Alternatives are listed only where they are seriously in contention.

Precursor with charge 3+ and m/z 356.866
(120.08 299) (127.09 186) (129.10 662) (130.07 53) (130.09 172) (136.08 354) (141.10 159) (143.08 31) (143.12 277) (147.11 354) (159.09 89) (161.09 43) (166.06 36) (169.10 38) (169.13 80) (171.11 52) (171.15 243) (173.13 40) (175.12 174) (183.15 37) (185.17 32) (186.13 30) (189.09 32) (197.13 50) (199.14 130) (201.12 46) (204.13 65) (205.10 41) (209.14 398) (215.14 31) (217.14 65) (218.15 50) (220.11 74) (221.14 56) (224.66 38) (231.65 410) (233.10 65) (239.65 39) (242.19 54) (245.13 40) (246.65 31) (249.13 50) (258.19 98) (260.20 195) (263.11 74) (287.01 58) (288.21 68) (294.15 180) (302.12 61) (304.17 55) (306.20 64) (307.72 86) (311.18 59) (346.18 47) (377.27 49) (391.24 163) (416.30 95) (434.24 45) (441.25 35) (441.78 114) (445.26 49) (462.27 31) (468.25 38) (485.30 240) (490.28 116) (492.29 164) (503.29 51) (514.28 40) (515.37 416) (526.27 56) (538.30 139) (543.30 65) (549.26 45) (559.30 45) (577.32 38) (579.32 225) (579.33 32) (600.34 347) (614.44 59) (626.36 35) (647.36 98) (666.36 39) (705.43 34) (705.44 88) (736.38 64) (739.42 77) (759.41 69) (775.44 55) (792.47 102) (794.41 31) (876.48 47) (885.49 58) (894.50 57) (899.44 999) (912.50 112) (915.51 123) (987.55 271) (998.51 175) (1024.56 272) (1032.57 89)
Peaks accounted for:
147.11 → y1 +K
260.20 → y2 +I
391.24 → y3 +M
492.29 → y4 +T
246.65 → y4++
579.32 → y5 +S
775.44 → y7 +PV
912.50 → y8 +H
294.15 → b2 +(cam)-VH
490.28 → b4 +PV
577.32 → b5 +S
130.09 → y1-NH3
242.19 → y2-H2O
894.50 → y8-H2O
559.30 → b5-H2O
129.10 → a1
346.18 → internal TMI
Suggested sequence: (cam)-VHPVSTMIK
Confidence in the match: fairly confident
Next best: n/a
Modifications: carbamidomethylation on the N-terminus; Chemical formula: C47H81N13O13S; Backbone bonds with an ion: 7 of 8; From protein: L-lactate dehydrogenase A chain (LDHA, P00338); Organism: Homo sapiens; Order not fixed by the main ion series: P3-V4

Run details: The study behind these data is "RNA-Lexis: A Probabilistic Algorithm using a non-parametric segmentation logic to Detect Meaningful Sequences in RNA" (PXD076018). The sample derives from Homo sapiens. The proteins had been digested by trypsin. Acquired on Orbitrap Exploris 480. These are deconvoluted peaks, so an ion of higher charge, the precursor included, can appear at its 1+ m/z.